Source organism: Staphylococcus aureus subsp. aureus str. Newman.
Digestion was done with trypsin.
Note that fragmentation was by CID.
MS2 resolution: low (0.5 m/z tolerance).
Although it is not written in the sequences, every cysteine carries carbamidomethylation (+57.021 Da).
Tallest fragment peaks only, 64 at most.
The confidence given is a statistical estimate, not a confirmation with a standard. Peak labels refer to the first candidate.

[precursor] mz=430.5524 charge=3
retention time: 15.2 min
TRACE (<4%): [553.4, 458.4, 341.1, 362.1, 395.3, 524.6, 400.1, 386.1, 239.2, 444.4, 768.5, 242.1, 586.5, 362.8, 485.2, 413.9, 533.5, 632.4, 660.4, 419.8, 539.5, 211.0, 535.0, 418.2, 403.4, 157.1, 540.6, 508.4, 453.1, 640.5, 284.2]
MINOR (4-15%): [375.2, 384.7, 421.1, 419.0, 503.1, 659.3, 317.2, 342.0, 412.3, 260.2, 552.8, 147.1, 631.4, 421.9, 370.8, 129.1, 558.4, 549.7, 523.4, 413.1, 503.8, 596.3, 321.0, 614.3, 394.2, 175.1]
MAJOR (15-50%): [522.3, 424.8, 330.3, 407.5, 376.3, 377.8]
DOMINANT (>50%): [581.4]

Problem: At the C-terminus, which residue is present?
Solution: That is arginine (R).

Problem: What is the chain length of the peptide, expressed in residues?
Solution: 11 residues.

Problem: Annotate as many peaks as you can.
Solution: 175.1 -> y1, 330.3 -> y5++, 375.2 -> y3, 384.7 -> b7++, 424.8 -> prec-H2O+++, 503.1 -> y8++, 522.3 -> y4, 523.4 -> y4 13C, 552.8 -> y9++, 581.4 -> y10++, 631.4 -> b6, 632.4 -> b6 13C, 659.3 -> y5, 660.4 -> y5 13C, 768.5 -> b7

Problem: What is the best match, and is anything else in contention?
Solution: KGVCSVHFAER
Probability correct: 99%
Other contenders: none